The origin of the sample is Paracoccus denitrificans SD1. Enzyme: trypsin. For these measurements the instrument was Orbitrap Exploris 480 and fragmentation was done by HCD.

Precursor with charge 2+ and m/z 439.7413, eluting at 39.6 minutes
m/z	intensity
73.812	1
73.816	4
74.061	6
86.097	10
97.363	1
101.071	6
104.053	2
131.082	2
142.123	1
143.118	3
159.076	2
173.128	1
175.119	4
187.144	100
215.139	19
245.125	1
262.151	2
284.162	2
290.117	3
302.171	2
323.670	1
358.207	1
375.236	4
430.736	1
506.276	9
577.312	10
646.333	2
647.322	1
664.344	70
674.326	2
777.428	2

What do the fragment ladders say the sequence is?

Converting the precursor at m/z 439.7413 (2+) to neutral mass gives 877.468 Da.

y series, C-terminal end first, starting from the mass of water plus a proton (19.018):
y1 175.119: +156.101 = R
y2 262.151: +87.032 = S
y3 375.236: +113.085 = L/I
y4 506.276: +131.040 = M
y5 577.312: +71.036 = A
y6 664.344: +87.032 = S
y7 777.428: +113.084 = L/I
Step from the final y ion to the whole peptide (MH+): 101.05 = T

b series | from N-terminus | start H+ (1.007):
b2 215.139: +214.132 = a gap (could be L/I + T, in either order)
b3 302.171: +87.032 = S

Sequence matched: TLSAMLSR (theoretical mass 877.469 Da). The masses do not tell L from I, so that choice is not read from the ladders.

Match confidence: confident
Peak labels: 187.144 -> a(2) | 664.344 -> y(6) | 215.139 -> b(2) | 86.097 -> imm L/I | 577.312 -> y(5) | 506.276 -> y(4) | 74.061 -> a(1) | 375.236 -> y(3) | 175.119 -> y(1) | 290.117 -> int SAM | 262.151 -> y(2) | 646.333 -> y(6)-H2O | 104.053 -> imm M | 284.162 -> b(3)-H2O | 131.082 -> int SA-CO | 159.076 -> int SA | 777.428 -> y(7) | 302.171 -> b(3) | 647.322 -> y(6)-NH3 | 245.125 -> y(2)-NH3 | 358.207 -> y(3)-NH3 | 323.670 -> y(6)-H2O 2+ | 430.736 -> p-H2O 2+